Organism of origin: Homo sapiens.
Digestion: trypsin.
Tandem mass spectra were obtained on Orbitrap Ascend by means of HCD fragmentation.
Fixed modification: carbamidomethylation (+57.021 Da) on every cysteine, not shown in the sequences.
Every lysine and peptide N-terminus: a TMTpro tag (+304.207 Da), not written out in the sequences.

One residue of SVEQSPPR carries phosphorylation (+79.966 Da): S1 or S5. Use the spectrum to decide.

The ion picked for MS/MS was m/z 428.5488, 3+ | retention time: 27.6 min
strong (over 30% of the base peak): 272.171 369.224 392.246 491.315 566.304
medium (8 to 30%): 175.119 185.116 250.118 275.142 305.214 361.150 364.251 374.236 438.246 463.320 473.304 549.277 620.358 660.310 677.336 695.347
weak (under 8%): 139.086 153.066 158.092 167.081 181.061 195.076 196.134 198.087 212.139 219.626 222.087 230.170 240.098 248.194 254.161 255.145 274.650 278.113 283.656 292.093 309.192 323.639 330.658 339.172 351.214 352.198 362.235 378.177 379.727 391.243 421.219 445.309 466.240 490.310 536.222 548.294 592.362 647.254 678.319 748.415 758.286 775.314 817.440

S5 fits b1 at 392.246, b2 at 491.315 and b3 at 620.358; the alternative, S1, fails to. The residue carrying it is S5: SVEQS(ph)PPR.

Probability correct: 99%
Peak labels: 158.092 -> y1-NH3 | 175.119 -> y1 | 185.116 -> y3²⁺ | 219.626 -> y4-H3PO4²⁺ | 254.161 -> y2-H2O | 255.145 -> y2-NH3 | 272.171 -> y2 | 283.656 -> y5-H3PO4²⁺ | 305.214 -> cleaved tag | 323.639 -> y5-H2O²⁺ | 351.214 -> y3-H2O | 352.198 -> y3-NH3 | 364.251 -> a1 | 369.224 -> y3 | 392.246 -> b1 | 438.246 -> y4-H3PO4 | 463.320 -> a2 | 473.304 -> b2-H2O | 491.315 -> b2 | 536.222 -> y4 | 566.304 -> y5-H3PO4 | 592.362 -> a3 | 620.358 -> b3 | 647.254 -> y5-NH3 | 695.347 -> y6-H3PO4 | 748.415 -> b4 | 775.314 -> y6-H2O | 817.440 -> b5-H3PO4